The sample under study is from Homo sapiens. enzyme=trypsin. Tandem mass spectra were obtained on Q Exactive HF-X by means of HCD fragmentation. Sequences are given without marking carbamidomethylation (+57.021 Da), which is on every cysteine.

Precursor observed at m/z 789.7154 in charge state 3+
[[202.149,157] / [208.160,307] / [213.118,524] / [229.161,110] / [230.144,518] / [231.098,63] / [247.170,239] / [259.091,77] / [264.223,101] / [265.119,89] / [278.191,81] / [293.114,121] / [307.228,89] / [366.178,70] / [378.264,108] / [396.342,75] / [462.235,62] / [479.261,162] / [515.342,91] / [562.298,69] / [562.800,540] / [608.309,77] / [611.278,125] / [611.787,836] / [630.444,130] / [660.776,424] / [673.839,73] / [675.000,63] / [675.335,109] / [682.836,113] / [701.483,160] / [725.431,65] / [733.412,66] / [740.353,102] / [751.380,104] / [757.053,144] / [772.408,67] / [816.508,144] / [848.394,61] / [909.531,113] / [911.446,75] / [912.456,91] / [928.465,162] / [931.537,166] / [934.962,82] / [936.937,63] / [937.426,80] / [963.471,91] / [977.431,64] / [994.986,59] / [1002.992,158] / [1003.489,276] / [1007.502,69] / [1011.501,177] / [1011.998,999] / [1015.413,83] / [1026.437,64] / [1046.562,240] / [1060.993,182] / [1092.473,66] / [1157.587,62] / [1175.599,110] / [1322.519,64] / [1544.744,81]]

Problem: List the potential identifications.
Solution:
1) NK(+4)PGPNIES(ph)GNEDDDASFK(+4)IK(+4) [0.99]

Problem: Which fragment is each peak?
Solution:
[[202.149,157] n/a / [208.160,307] n/a / [213.118,524] n/a / [229.161,110] b(2)-H2O / [230.144,518] b(2)-NH3 / [231.098,63] n/a / [247.170,239] b(2) / [259.091,77] n/a / [264.223,101] y(2) / [265.119,89] n/a / [278.191,81] n/a / [293.114,121] n/a / [307.228,89] n/a / [366.178,70] internal-PGPN / [378.264,108] n/a / [396.342,75] y(3) / [462.235,62] n/a / [479.261,162] internal-PGPNI / [515.342,91] n/a / [562.298,69] n/a / [562.800,540] n/a / [608.309,77] internal-PGPNIE / [611.278,125] n/a / [611.787,836] n/a / [630.444,130] y(5) / [660.776,424] n/a / [673.839,73] y(12)++ / [675.000,63] n/a / [675.335,109] n/a / [682.836,113] n/a / [701.483,160] y(6) / [725.431,65] b(7) / [733.412,66] n/a / [740.353,102] n/a / [751.380,104] n/a / [757.053,144] precursor-H3PO4+++ / [772.408,67] n/a / [816.508,144] y(7) / [848.394,61] n/a / [909.531,113] n/a / [911.446,75] n/a / [912.456,91] n/a / [928.465,162] n/a / [931.537,166] y(8) / [934.962,82] y(17)-H3PO4++ / [936.937,63] n/a / [937.426,80] b(18)-H3PO4++ / [963.471,91] y(18)-H3PO4++ / [977.431,64] n/a / [994.986,59] n/a / [1002.992,158] n/a / [1003.489,276] n/a / [1007.502,69] n/a / [1011.501,177] n/a / [1011.998,999] y(19)-H3PO4++ / [1015.413,83] n/a / [1026.437,64] n/a / [1046.562,240] y(9) / [1060.993,182] y(19)++ / [1092.473,66] n/a / [1157.587,62] y(10)-H2O / [1175.599,110] y(10) / [1322.519,64] n/a / [1544.744,81] y(14)-H3PO4]